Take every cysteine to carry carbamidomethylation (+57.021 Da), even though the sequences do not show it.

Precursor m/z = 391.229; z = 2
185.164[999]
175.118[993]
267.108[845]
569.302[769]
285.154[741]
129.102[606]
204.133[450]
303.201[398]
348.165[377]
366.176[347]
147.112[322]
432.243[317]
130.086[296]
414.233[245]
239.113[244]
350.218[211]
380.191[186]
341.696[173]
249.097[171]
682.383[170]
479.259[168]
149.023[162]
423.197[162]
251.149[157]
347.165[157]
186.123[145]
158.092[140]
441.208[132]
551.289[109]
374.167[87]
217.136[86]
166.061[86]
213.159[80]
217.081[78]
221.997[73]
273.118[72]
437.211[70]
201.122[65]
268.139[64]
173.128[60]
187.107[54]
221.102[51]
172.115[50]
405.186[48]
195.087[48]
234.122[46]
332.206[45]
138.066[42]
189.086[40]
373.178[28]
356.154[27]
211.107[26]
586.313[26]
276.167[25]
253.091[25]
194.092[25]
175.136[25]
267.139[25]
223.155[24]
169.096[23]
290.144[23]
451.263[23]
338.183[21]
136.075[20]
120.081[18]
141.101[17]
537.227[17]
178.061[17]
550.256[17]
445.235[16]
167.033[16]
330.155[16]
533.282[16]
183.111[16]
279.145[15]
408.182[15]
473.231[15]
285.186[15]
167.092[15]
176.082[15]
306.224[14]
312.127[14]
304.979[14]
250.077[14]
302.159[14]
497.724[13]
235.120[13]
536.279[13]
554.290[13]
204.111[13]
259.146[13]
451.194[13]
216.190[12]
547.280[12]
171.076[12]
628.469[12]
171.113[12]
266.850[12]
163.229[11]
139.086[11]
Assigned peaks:
ion	m/z
y1-H2O	129.102
y1-NH3	130.086
y1	147.112
a2	185.164
y2-H2O	186.123
y2-NH3	187.107
y2	204.133
b2	213.159
IH-CO internal	223.155
HE-CO internal	239.113
HE-H2O internal	249.097
IH internal	251.149
HE internal	267.108
y5(2+)	285.154
y3	303.201
b3-H2O	332.206
y6(2+)	341.696
HEV-H2O internal	348.165
b3	350.218
HEV internal	366.176
IHE internal	380.191
y4-H2O	414.233
HEVG internal	423.197
y4	432.243
a4	451.263
b4	479.259
y5-H2O	551.289
y5	569.302
y6	682.383
Interpretation: VIHEVGK
Reliability: firm
Elemental formula: C35H60N10O10
Calculated mass: 780.4494 Da
Backbone bonds with an ion: 6 of 6
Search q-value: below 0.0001
Protein: Ataxin-10 (Atxn10, P28658)
Location: 339-345
Protein's organism: Mus musculus
Neutral mass: 780.443 Da

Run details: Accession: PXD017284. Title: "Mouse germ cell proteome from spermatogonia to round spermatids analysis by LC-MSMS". The sample comes from Mus musculus. Sample details: material: male germ cells; fraction: fraction 1. The protease used was trypsin. Precursors were fragmented using HCD; instrument: Q Exactive HF.